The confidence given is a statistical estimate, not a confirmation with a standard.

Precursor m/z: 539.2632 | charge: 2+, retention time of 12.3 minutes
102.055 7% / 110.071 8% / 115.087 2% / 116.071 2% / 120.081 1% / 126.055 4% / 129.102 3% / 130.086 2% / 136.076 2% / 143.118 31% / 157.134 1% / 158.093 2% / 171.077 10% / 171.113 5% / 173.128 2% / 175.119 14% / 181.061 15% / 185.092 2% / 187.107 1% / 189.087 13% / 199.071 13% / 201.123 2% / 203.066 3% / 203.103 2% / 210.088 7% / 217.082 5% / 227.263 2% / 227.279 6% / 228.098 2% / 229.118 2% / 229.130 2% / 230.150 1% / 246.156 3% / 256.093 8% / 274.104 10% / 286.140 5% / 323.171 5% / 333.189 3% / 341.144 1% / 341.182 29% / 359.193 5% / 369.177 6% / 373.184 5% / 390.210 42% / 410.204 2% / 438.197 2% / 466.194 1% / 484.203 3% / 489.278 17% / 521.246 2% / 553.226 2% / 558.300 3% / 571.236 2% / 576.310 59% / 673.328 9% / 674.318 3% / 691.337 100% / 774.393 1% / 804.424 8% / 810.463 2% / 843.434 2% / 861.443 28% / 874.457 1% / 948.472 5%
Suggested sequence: ESGIDSVGSAR
Conf.: 0.99
Alternative assignments: none
Mods: none
Elemental formula: C42H72N14O19
Theoretical neutral mass: 1076.5098 Da
Precursor mass error: +1.9 ppm
Cleavages seen: 10 of 10
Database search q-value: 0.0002
Measured neutral mass: 1076.512 Da
Peptide ends: one end was not made by the enzyme
Stretches of unproven order: none
Ions assigned:
* 102.055 = a1
* 143.118 = GI-CO internal
* 158.093 = y1-NH3
* 171.113 = GI internal
* 175.119 = y1
* 187.107 = SV internal
* 189.087 = a2
* 199.071 = b2-H2O
* 201.123 = ID-CO internal
* 203.066 = DS internal
* 217.082 = b2
* 229.118 = ID internal
* 229.130 = y2-NH3
* 246.156 = y2
* 256.093 = b3-H2O
* 274.104 = b3
* 286.140 = GID internal
* 333.189 = y3
* 369.177 = b4-H2O
* 373.184 = y4-NH3
* 390.210 = y4
* 484.203 = b5-H2O
* 489.278 = y5
* 558.300 = y6-H2O
* 571.236 = b6-H2O
* 576.310 = y6
* 673.328 = y7-H2O
* 691.337 = y7
* 804.424 = y8
* 843.434 = y9-H2O
* 861.443 = y9
* 948.472 = y10

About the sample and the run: Digestion enzyme: trypsin. The spectra were recorded with HCD fragmentation.